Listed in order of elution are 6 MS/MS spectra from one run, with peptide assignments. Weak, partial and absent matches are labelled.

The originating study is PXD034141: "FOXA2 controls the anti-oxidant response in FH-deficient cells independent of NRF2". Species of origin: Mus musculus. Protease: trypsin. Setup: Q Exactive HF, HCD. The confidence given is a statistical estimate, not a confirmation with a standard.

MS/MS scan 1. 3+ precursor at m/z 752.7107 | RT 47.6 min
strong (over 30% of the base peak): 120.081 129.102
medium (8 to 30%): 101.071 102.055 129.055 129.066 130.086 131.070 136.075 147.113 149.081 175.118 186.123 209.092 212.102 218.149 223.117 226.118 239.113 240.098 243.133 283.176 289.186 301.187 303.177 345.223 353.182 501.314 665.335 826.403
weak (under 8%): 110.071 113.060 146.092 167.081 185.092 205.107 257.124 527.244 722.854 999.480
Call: QQLEEALN[Deamidated]AAREEEGNLAAAK (confidence 0.65); or QQLEEALNAAREEEGNLAAAK at M+1 (confidence 0.10); or QQLEEALNAAREEEGN[Deamidated]LAAAK (confidence 0.10)
Explained peaks (top candidate):
| m/z | ion |
|---|---|
| 101.071 | a1 |
| 102.055 | immonium E |
| 129.102 | y1-H2O |
| 130.086 | y1-NH3 |
| 147.113 | y1 |
| 218.149 | y2 |
| 239.113 | b2-H2O |
| 240.098 | b2-NH3 |
| 257.124 | b2 |
| 289.186 | y3 |
| 353.182 | b3-NH3 |
| 665.335 | y13²⁺ |
| 722.854 | y14²⁺ |

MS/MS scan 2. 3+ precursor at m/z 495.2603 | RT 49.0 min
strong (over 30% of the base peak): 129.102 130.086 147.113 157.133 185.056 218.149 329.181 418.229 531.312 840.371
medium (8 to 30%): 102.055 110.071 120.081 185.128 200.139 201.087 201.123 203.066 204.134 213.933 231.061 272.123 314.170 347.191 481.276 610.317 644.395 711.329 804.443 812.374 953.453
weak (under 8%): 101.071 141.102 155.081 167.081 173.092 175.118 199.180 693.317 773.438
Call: DDPS[Dehydrated]VSKEILAEAK (confidence 0.40); or DDPSVS[Dehydrated]KEILAEAK (confidence 0.40)
Explained peaks (top candidate):
| m/z | ion |
|---|---|
| 102.055 | immonium E |
| 129.102 | y1-H2O |
| 130.086 | y1-NH3 |
| 147.113 | y1 |
| 157.133 | internal LA-CO |
| 167.081 | internal PS[Dehydrated] |
| 173.092 | internal AE-CO |
| 185.128 | internal LA |
| 200.139 | y2-H2O |
| 201.087 | internal AE |
| 201.123 | y2-NH3 |
| 203.066 | a2 |
| 218.149 | y2 |
| 231.061 | b2 |
| 272.123 | internal AEA |
| 314.170 | internal LAE |
| 329.181 | y3-H2O |
| 347.191 | y3 |
| 418.229 | y4 |
| 481.276 | internal PS[Dehydrated]VSK |
| 531.312 | y5 |
| 610.317 | internal PS[Dehydrated]VSKE |
| 644.395 | y6 |
| 693.317 | b7-H2O |
| 711.329 | b7 |
| 773.438 | y7 |
| 812.374 | a8 |
| 840.371 | b8 |
| 953.453 | b9 |

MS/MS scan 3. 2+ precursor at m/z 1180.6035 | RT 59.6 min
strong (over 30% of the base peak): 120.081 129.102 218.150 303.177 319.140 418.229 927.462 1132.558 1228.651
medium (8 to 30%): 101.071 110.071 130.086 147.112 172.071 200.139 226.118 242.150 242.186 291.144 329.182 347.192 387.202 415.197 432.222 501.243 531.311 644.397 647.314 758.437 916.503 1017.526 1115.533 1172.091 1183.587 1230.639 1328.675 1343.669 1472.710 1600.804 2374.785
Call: no peptide assigned

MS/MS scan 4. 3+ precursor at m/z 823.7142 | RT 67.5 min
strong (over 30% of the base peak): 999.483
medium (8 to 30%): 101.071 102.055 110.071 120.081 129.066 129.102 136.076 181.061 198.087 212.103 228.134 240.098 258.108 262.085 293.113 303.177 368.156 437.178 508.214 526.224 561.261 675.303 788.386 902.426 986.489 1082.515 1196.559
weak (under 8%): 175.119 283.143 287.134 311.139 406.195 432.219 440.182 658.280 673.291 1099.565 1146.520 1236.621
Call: unknown

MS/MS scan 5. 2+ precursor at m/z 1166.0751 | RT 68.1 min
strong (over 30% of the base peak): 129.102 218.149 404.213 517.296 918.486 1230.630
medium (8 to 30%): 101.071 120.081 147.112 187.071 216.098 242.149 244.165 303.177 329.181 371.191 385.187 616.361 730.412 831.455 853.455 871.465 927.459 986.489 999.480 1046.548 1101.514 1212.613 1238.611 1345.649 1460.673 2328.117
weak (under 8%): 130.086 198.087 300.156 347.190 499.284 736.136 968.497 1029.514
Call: N[Ammonia-loss]GFIQSLKDDPSQSTNVLGEAK (confidence 0.40); or NGFIQ[Ammonia-loss]SLKDDPSQSTNVLGEAK (confidence 0.30)
Explained peaks (top candidate):
| m/z | ion |
|---|---|
| 101.071 | immonium Q |
| 120.081 | immonium F |
| 129.102 | y1-H2O |
| 130.086 | y1-NH3 |
| 147.112 | y1 |
| 187.071 | internal GE |
| 198.087 | internal QS-H2O |
| 216.098 | internal QS |
| 218.149 | y2 |
| 242.149 | internal IQ |
| 300.156 | internal LGE |
| 329.181 | y3-H2O |
| 347.190 | y3 |
| 371.191 | internal LGEA |
| 404.213 | y4 |
| 499.284 | y5-H2O |
| 517.296 | y5 |
| 616.361 | y6 |
| 730.412 | y7 |
| 831.455 | y8 |
| 853.455 | b8-H2O |
| 871.465 | b8 |
| 918.486 | y9 |
| 986.489 | b9 |
| 1029.514 | y10-NH3 |
| 1046.548 | y10 |
| 1101.514 | b10 |
| 1212.613 | y12-H2O |
| 1230.630 | y12 |
| 1345.649 | y13 |
| 1460.673 | y14 |

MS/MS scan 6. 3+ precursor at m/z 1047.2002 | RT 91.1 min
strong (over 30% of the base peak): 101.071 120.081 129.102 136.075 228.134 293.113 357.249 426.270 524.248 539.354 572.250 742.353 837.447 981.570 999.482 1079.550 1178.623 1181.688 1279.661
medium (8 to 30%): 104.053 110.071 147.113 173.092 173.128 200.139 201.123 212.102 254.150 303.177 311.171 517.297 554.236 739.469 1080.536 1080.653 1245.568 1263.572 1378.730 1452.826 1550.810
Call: GSMGTGVGLGGFGGAGVGGITAVTVNQSLLS[Phospho]PLK (confidence 0.90)
Explained peaks:
| m/z | ion |
|---|---|
| 101.071 | immonium Q |
| 104.053 | immonium M |
| 120.081 | immonium F |
| 129.102 | y1-H2O |
| 147.113 | y1 |
| 173.092 | internal TA |
| 173.128 | internal VT-CO |
| 201.123 | internal VT |
| 228.134 | internal GLG |
| 357.249 | y3 |
| 426.270 | y4-H3PO4 |
| 524.248 | y4 |
| 539.354 | y5-H3PO4 |
| 572.250 | b7-H2O |
| 739.469 | y7-H3PO4 |
| 742.353 | b9-H2O |
| 837.447 | y7 |
| 981.570 | y9-H3PO4 |
| 1079.550 | y9 |
| 1178.623 | y10 |
| 1181.688 | y11-H3PO4 |
| 1245.568 | b16-H2O |
| 1263.572 | b16 |
| 1279.661 | y11 |
| 1378.730 | y12 |
| 1452.826 | y14-H3PO4 |
| 1550.810 | y14 |